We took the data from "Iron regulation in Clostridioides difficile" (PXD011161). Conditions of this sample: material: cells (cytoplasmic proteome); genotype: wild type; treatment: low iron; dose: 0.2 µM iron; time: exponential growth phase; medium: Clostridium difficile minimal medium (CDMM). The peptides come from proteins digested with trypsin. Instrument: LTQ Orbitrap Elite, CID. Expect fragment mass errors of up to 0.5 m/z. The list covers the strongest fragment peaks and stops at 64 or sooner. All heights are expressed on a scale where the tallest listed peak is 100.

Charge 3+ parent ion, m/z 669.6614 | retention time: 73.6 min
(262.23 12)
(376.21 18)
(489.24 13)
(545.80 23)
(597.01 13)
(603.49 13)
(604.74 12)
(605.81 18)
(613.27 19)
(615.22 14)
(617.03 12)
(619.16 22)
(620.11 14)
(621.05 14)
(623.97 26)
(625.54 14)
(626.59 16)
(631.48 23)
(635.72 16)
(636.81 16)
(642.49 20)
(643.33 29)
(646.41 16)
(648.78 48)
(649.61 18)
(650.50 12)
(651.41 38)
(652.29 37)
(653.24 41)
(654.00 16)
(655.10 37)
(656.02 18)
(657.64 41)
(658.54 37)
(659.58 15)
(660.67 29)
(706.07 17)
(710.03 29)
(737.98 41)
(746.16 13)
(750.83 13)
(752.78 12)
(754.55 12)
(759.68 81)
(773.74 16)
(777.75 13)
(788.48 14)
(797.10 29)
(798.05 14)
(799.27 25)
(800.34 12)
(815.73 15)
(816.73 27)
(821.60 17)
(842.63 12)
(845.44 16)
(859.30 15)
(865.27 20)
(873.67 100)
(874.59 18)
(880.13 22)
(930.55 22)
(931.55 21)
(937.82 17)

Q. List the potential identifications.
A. FNDIVKEAYQM(ox)YLNSR
Confidence: very high, 99%
Other candidates: none

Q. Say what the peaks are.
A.
y14++ or b14++ 873.67
y12++ or b12++ 759.68
y11++ 710.03
b13++ 816.73
y6+ 799.27
y8++ 545.80
y15++ 930.55
y3+ 376.21
y4+ 489.24
y6+ isotope 800.34
b10++ 604.74
y2+ or b2+ 262.23